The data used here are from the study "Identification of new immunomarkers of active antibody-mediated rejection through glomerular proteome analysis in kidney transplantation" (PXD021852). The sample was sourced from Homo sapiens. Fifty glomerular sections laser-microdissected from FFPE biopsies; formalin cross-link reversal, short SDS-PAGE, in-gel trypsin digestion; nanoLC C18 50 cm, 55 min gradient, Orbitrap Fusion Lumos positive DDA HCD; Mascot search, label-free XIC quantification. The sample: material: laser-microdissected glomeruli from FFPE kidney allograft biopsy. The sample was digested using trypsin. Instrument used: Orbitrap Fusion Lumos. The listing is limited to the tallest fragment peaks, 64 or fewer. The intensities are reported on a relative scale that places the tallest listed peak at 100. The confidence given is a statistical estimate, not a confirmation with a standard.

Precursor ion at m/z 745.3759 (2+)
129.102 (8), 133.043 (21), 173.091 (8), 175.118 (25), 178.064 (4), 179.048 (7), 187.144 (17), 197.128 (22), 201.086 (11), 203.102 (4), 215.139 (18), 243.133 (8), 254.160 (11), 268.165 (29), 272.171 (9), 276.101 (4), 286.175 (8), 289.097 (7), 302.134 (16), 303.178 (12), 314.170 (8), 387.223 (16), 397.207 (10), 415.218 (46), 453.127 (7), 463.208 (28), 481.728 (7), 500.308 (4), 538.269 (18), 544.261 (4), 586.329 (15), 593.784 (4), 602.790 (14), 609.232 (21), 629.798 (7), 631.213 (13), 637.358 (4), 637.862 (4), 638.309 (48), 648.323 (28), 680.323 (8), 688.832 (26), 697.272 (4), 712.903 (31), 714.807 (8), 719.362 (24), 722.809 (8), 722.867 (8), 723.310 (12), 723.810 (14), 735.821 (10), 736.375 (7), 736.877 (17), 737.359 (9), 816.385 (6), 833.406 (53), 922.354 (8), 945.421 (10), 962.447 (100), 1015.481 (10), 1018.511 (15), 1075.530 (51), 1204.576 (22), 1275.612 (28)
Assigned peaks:
175.118  y1 +R
303.178  y2 +Q
463.208  y3 +C[Carbamidomethyl]
648.323  y4 +K[Carbamidomethyl]
719.362  y5 +A
833.406  y6 +N
962.447  y7 +E
481.728  y7 2+
1075.530  y8 +I
538.269  y8 2+
1204.576  y9 +E
602.790  y9 2+
1275.612  y10 +A
638.309  y10 2+
688.832  y11 2+ +T
215.139  b2 +LT
286.175  b3 +A
415.218  b4 +E
816.385  y6-NH3
945.421  y7-NH3
593.784  y9-H2O 2+
629.798  y10-NH3 2+
680.323  y11-NH3 2+
197.128  b2-H2O
268.165  b3-H2O
397.207  b4-H2O
187.144  a2
387.223  a4
736.375  parent-H2O 2+
173.091  internal-TA
201.086  internal-AE
243.133  internal-EI
289.097  internal-C[Carbamidomethyl]Q
302.134  internal-TAE
314.170  internal-AEI
133.043  immonium C(cam)
What it could be:
* LTAEIENAK[Carbamidomethyl]C[Carbamidomethyl]QR | 0.90
Monoisotopic mass: 1488.7355 Da
Intensity explained: 74%
Bond coverage: 11 of 11
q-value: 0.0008
Protein: Keratin, type II cuticular Hb5 (KRT85, P78386)
Residues: 349-360
Observed mass: 1488.737 Da